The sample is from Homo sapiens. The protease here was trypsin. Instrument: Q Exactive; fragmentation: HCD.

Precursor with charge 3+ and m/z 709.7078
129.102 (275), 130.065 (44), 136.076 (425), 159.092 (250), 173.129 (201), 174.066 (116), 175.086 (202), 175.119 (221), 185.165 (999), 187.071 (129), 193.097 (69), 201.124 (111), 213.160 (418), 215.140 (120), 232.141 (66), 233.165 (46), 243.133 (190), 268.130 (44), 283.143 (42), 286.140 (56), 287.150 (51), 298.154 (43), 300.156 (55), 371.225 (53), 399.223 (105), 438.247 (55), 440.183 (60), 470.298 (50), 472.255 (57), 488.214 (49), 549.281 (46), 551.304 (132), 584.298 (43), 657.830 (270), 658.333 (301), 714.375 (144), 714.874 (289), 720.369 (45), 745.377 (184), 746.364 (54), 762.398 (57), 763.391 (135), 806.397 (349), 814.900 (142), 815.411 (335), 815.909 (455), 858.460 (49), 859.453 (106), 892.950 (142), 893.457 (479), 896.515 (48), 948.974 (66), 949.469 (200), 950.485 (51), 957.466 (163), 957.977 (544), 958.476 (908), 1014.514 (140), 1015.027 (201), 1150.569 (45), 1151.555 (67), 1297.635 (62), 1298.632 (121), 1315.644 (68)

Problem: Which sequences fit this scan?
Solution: VLEGVW(ox)IFYELPNYRGR
Probability: 90%

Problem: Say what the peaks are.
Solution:
- a2, 185.17
- y15++ iso1, 958.48
- y15++, 957.98
- y14++, 893.46
- y12++ iso1, 815.91
- immonium Y, 136.08
- b2, 213.16
- y12++, 815.41
- y10++ iso1, 658.33
- y10++, 657.83
- immonium W, 159.09
- y1, 175.12
- y15-NH3++, 949.47
- int. LE, 243.13
- y6-NH3, 745.38
- y11++, 714.38
- y16++, 1014.51
- y4, 551.30
- int. EG, 187.07
- int. LE-CO, 215.14
- b4, 399.22
- y2, 232.14
- y15-H2O++, 948.97
- y10-NH3, 1297.64
- int. FYE, 440.18
- y6, 762.40
- int. GVW(ox)I, 472.26
- int. EGV, 286.14
- int. LEG, 300.16
- y7++, 438.25
- a4, 371.23
- int. EGVW(ox), 488.21
- y7-NH3, 858.46
- y9-NH3, 1150.57
- int. EGV-H2O, 268.13
- y9++, 584.30

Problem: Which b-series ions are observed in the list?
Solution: b2 and b4.